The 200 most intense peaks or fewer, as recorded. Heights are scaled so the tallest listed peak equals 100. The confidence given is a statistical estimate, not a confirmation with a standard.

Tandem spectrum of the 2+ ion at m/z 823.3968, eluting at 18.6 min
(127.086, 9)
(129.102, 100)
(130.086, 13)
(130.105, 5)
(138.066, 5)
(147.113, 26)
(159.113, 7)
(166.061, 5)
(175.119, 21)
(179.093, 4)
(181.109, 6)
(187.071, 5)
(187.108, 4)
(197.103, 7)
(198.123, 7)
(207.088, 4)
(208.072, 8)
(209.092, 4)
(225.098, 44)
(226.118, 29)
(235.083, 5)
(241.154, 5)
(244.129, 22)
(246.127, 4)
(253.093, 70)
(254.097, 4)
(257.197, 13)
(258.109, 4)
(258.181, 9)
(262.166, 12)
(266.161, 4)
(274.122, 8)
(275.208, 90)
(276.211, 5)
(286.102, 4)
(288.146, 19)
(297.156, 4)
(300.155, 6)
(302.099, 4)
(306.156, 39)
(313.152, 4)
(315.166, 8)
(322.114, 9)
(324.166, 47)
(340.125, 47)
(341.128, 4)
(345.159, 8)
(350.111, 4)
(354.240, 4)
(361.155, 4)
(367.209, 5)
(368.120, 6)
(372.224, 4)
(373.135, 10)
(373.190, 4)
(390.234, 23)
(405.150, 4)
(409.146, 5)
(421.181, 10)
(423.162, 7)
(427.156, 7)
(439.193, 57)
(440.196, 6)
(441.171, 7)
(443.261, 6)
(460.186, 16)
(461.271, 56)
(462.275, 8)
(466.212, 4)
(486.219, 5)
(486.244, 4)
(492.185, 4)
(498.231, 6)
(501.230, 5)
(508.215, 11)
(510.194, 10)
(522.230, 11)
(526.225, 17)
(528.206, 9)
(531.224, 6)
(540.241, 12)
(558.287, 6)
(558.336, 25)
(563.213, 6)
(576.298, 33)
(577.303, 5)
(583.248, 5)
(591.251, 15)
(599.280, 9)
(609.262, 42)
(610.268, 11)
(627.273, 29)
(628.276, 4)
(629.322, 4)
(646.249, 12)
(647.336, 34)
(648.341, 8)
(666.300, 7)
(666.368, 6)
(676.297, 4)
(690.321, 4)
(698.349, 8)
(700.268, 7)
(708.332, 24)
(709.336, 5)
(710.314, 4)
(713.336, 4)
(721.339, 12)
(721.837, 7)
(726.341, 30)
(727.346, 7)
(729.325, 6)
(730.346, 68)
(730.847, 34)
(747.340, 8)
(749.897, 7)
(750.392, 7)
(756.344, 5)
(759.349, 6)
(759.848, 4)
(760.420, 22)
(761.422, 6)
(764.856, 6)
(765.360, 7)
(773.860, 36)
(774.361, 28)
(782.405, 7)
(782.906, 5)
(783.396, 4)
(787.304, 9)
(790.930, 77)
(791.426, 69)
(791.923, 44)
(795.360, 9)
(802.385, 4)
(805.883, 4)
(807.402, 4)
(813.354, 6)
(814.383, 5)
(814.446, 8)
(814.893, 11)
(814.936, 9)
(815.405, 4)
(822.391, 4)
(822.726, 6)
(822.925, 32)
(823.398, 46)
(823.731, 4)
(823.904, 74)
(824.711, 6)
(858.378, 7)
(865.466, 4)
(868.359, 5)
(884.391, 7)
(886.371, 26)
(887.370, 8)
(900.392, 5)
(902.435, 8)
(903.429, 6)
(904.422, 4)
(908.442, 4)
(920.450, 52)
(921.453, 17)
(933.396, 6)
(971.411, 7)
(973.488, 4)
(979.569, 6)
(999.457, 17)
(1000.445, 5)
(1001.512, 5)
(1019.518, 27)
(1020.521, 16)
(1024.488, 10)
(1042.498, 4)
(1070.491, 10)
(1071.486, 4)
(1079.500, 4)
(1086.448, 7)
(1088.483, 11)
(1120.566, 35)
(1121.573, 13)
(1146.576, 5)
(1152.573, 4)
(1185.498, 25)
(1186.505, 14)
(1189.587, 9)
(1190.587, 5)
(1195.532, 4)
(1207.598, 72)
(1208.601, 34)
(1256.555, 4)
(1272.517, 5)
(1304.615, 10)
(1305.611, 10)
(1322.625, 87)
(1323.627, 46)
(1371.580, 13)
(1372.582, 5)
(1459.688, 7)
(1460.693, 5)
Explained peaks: 129.102 y1-H2O | 275.208 y2 | 1322.625 y12 | 823.904 p++ M+1 | 1207.598 y11 | 253.093 HD internal | 730.346 y13++ | 439.193 b4 | 461.271 y4 | 920.450 y8 | 324.166 b3 | 340.125 SHD internal | 1323.627 y12 M+1 | 823.398 p++ | 225.098 SH internal | 609.262 b6-H2O | 306.156 b3-H2O | 773.860 y14++ | 1120.566 y10 | 647.336 y6 | 730.847 y13++ M+1 | 1208.601 y11 M+1 | 576.298 y5 | 726.341 b7 | 627.273 b6 | 774.361 y14++ M+1 | 1019.518 y9 | 886.371 b8 | 147.113 y1 | 708.332 b7-H2O | 390.234 y3 | 244.129 DK internal | 760.420 y7 | 921.453 y8 M+1 | 999.457 b9 | 526.225 b5 | 460.186 C(+57.02)LAD internal | 1020.521 y9 M+1 | 1371.580 b13 | 130.086 y1-NH3 | 257.197 y2-H2O | 1121.573 y10 M+1 | 721.339 y13-H2O++ | 508.215 b5-H2O | 610.268 b6-H2O M+1 | 1305.611 y12-H2O M+1 | 1070.491 b10 | 373.135 ADAD internal | 421.181 b4-H2O | 1304.615 y12-H2O | 1189.587 y11-H2O | 322.114 SHD-H2O internal | 258.181 y2-NH3 | 599.280 a6 | 648.341 y6 M+1 | 345.159 C(+57.02)LA internal | 462.275 y4 M+1 | 887.370 b8 M+1 | 315.166 ADK internal | 274.122 C(+57.02)L internal | 902.435 y8-H2O | 698.349 a7 | 159.113 a2 | 1459.688 y13 | 427.156 SHDS internal | 721.837 y13-H2O++ M+1 | 765.360 y14-H2O++ M+1 | 441.171 HDST internal | 197.103 SH-CO internal | 858.378 a8 | 727.346 b7 M+1 | 761.422 y7 M+1 | 764.856 y14-H2O++ | 558.287 y5-H2O | 443.261 y4-H2O | 440.196 b4 M+1 | 300.155 LAD internal | 498.231 a5 | 1372.582 b13 M+1 | 814.383 p-H2O++ | 1460.693 y13 M+1 | 709.336 b7-H2O M+1 | 187.071 AD internal | 1001.512 y9-H2O | 1190.587 y11-H2O M+1 | 868.359 b8-H2O | 276.211 y2 M+1 | 130.105 y1-H2O M+1 | 577.303 y5 M+1 | 258.109 ADA internal | 207.088 SH-H2O internal | 372.224 y3-H2O | 629.322 y6-H2O | 246.127 C(+57.02)L-CO internal | 254.097 HD internal M+1 | 1256.555 b12 | 628.276 b6 M+1 | 361.155 TVC(+57.02) internal | 341.128 SHD internal M+1 | 1071.486 b10 M+1 | 1042.498 a10 | 187.108 b2 | 373.190 VC(+57.02)L internal | 302.099 DAD internal
Proposed peptide: VSHDSTVC(+57.02)LADADKK
ID confidence: 0.99
Precursor error: +0.8 ppm | Cleavages seen: 14 of 14 | Taxon: Homo sapiens | Precursor neutral mass: 1644.779 Da | Order not shown by the fragments: none

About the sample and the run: Sample organism: Homo sapiens. Sample conditions: clinical group: histologically normal; time: adult; material: natural killer cells; extract: basic reversed-phase peptide fractionation; method: basic reversed-phase fractionation, LTQ Orbitrap Elite; fraction: 13. Fragmentation used: HCD.